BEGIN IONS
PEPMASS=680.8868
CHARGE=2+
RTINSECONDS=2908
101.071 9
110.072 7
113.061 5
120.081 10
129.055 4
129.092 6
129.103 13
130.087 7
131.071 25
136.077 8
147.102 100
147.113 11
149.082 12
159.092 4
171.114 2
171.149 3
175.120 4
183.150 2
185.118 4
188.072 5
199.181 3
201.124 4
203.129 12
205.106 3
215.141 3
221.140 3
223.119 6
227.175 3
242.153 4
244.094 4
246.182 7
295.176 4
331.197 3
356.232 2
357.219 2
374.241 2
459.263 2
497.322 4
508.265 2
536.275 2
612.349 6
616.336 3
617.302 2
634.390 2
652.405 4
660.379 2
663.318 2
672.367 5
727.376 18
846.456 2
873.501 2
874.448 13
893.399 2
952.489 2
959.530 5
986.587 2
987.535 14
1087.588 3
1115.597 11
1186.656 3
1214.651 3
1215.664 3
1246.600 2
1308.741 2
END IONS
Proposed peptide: RGLAVN(+0.98)DFLQVK (99%)
PTMs: deamidation on N6; Formula: C61H101N17O18; Intensity explained: 37%; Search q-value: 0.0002; Organism: Saccharomyces cerevisiae; Stretches of unproven order: R1-V5
Peak identities:
y(1) +K 147.11
y(2) +V 246.18
y(3) +Q 374.24
y(5) +FL 634.39
b(5) 497.32
b(6) +N(+0.98) 612.35
b(7) +D 727.38
b(8) +F 874.45
b(9) +L 987.54
b(10) +Q 1115.60
b(11) +V 1214.65
y(1)-H2O 129.10
y(1)-NH3 130.09
y(3)-H2O 356.23
y(3)-NH3 357.22
y(11)-H2O 1186.66
a(8) 846.46
a(9) 959.53
a(10) 1087.59
p-NH3 2+ 672.37
internal GLA 242.15
immonium Q 101.07
immonium F 120.08
b(11) isotope 1215.66

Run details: Source species: Saccharomyces cerevisiae. Conditions of this sample: material: mitochondria; genotype: fmp40 deletion; method: Orbitrap Exploris 480, DDA positive mode. Protein digestion was performed with trypsin. Peptides were fragmented with HCD.